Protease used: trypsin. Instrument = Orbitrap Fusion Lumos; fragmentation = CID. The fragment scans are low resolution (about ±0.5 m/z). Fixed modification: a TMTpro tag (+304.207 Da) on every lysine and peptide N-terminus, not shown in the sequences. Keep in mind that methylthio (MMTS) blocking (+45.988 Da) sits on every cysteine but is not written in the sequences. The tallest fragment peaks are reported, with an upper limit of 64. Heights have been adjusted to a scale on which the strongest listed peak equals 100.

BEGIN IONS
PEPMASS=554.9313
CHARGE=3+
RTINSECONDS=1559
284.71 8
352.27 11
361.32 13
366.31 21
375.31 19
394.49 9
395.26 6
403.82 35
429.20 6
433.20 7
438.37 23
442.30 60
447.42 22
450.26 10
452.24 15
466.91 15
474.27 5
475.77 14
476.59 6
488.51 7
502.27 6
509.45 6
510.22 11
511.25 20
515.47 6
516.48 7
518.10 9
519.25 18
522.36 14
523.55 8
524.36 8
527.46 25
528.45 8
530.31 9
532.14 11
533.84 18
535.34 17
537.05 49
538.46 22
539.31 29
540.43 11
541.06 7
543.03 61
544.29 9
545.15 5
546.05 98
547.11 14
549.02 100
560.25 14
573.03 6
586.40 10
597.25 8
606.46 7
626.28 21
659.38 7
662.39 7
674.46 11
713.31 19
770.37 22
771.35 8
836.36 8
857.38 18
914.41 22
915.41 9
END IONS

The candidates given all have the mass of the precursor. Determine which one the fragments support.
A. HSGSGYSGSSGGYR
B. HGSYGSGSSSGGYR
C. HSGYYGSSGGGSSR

B

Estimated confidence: confident, 99%
What each peak is:
549.02	p-H2O+++
442.30	b1+
403.82	b5++
539.31	y5+
914.41	y10+
770.37	y8+
447.42	b6++
626.28	y6+
375.31	b4++
713.31	y7+
857.38	y9+
519.25	b8++
466.91	b7-H2O++
452.24	y4+
475.77	b7++
540.43	y5+ 13C
510.22	b8-H2O++
586.40	b3+
915.41	y10+ 13C
597.25	b10-H2O++
771.35	y8+ 13C
606.46	b10++
429.20	y9++